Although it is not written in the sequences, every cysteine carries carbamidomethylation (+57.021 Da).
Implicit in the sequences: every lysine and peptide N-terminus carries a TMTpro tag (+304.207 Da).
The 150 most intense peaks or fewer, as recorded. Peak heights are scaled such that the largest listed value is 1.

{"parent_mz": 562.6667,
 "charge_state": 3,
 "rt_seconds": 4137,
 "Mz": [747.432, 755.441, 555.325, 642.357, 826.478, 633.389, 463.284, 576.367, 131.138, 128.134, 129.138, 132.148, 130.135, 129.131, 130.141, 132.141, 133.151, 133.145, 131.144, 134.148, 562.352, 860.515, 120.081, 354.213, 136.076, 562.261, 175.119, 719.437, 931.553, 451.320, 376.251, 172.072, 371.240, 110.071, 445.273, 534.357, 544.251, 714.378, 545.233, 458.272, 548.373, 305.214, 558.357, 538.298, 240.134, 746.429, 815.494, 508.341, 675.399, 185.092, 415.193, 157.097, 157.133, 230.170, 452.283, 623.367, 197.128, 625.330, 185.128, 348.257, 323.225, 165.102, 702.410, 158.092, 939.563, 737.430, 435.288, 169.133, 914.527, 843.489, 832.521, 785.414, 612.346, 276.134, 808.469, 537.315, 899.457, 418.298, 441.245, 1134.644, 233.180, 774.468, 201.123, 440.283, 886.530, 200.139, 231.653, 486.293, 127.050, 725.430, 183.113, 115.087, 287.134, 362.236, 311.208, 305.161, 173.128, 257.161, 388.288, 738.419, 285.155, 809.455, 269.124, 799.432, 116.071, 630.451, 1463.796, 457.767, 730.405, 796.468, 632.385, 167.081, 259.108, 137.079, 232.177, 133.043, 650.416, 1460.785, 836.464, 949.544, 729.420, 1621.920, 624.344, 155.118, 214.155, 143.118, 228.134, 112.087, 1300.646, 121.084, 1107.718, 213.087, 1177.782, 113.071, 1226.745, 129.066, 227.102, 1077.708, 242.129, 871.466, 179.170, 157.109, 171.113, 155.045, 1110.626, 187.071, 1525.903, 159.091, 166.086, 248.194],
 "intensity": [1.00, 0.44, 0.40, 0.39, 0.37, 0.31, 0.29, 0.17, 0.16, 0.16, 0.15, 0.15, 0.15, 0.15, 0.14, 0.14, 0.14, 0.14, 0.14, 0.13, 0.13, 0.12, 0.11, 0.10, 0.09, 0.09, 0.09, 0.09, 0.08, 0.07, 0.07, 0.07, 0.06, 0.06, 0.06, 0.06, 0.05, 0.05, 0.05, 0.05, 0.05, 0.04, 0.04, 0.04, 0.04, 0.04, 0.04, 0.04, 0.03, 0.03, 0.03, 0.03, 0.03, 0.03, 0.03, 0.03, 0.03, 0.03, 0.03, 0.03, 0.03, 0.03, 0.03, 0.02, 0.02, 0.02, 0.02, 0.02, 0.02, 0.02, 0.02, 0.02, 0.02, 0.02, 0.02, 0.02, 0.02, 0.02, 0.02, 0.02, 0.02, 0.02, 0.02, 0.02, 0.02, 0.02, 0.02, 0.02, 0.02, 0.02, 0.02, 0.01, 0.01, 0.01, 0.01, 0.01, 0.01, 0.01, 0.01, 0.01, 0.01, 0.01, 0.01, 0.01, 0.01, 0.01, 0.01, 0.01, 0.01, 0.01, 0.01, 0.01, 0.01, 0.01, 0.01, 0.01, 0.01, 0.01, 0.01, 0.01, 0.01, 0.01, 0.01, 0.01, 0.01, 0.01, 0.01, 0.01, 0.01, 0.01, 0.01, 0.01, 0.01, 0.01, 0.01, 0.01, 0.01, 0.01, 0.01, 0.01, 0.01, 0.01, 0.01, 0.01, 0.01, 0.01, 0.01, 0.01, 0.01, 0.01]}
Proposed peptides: {"ASIGNIALSPSPVR": "near certain"}
PTMs: only the fixed ones
Precursor mass error: -0.8 ppm
Explained intensity: 79%
Backbone bonds with an ion: 12 of 13
Protein match: SH3-containing GRB2-like protein 3-interacting protein 1 (Sgip1, P0DJJ3)
Residues: 141-154
Protein's organism: Rattus norvegicus
Measured neutral mass: 1684.978 Da
Assignments:
b5	747.432
y7	755.441
y5	555.325
y6	642.357
y8	826.478
b4	633.389
b2	463.284
b3	576.367
reporter	131.138
reporter	128.134
reporter	129.138
reporter	132.148
reporter	130.135
reporter	129.131
reporter	130.141
reporter	132.141
reporter	133.151
reporter	133.145
reporter	131.144
reporter	134.148
b6	860.515
y3-NH3	354.213
y1	175.119
a5	719.437
b7	931.553
b1	376.251
int GN	172.072
y3	371.240
b2-H2O	445.273
y4	458.272
a3	548.373
intact tag	305.214
b3-H2O	558.357
y5-NH3	538.298
int SP	185.092
int SP-CO	157.097
int IA-CO	157.133
int PV	197.128
y6-NH3	625.330
int IA	185.128
a1	348.257
y1-NH3	158.092
y9	939.563
y7-H2O	737.430
a2	435.288
int PV-CO	169.133
b7-NH3	914.527
b6-NH3	843.489
a6	832.521
y8-H2O	808.469
y5-H2O	537.315
y4-NH3	441.245
int SI	201.123
int NI-CO	200.139
int SI-H2O	183.113
int SI-CO	173.128
y2-NH3	257.161
y7-NH3	738.419
int IGN	285.155
y8-NH3	809.455
b5-NH3	730.405
int SP-H2O	167.081
b5-H2O	729.420
y6-H2O	624.344
int IG-CO	143.118
int NI	228.134
immonium R-NH3	112.087
y1-H2O	157.109
int IG	171.113
y11	1110.626

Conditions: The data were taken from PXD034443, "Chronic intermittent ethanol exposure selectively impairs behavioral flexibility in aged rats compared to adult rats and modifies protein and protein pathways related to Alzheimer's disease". Source organism: Rattus norvegicus. Experimental condition: material: hippocampus; time: aged (70 weeks old at start); tmt mix: ethanol gavage and water gavage rats; fraction: 12. Digestion enzyme: trypsin. Acquisition was done on Q Exactive HF.